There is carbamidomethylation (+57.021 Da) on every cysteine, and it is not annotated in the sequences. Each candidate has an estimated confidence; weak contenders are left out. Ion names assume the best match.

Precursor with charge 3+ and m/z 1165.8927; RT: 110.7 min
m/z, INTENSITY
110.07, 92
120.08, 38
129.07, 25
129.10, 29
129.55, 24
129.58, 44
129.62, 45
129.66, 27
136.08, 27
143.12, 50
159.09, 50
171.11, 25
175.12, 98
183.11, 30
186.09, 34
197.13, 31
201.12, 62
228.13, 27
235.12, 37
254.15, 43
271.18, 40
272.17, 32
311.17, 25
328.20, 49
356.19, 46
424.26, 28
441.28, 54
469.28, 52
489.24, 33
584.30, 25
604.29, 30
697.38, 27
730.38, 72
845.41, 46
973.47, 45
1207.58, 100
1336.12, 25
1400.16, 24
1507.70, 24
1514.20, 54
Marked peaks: 175.12 is y1 | 489.24 is y4 | 730.38 is y6 | 845.41 is y7 | 973.47 is y8 | 1207.58 is y10 | 604.29 is y10²⁺ | 1507.70 is y12 | 1336.12 is y23²⁺ | 1400.16 is y24²⁺ | 1514.20 is y26²⁺ | 129.07 is b2 | 186.09 is b3 | 356.19 is b5 | 469.28 is b6 | 584.30 is b7 | 697.38 is b8 | 328.20 is a5 | 441.28 is a6 | 143.12 is int GL-CO | 171.11 is int GL | 183.11 is int TV-H2O | 201.12 is int TV | 228.13 is int GGL | 235.12 is int PH | 110.07 is immonium H | 120.08 is immonium F | 159.09 is immonium W
Best candidate: AGGLGLN[Deamidated]LQSADTVIIFDSDWNPHQDLQAQDR (0.90)
Modifications: deamidation on N7 | Elemental formula: C151H231N43O53 | Calculated mass: 3494.6702 Da | Backbone bonds with an ion: 14 of 31 | Protein match: SWI/SNF-related matrix-associated actin-dependent regulator of chromatin subfamily A member 4 (SMARCA4, P51532) | Residues: 1158-1189 | Organism: Homo sapiens

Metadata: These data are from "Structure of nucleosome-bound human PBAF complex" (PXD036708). Origin (species): Homo sapiens. Recorded for this sample: strain: Expi293F; material: purified recombinant PBAF complex bound to acetylated nucleosome; treatment: DSS cross-linking with ADP-BeF3. The protease used was trypsin. Data were collected with HCD fragmentation on Q Exactive.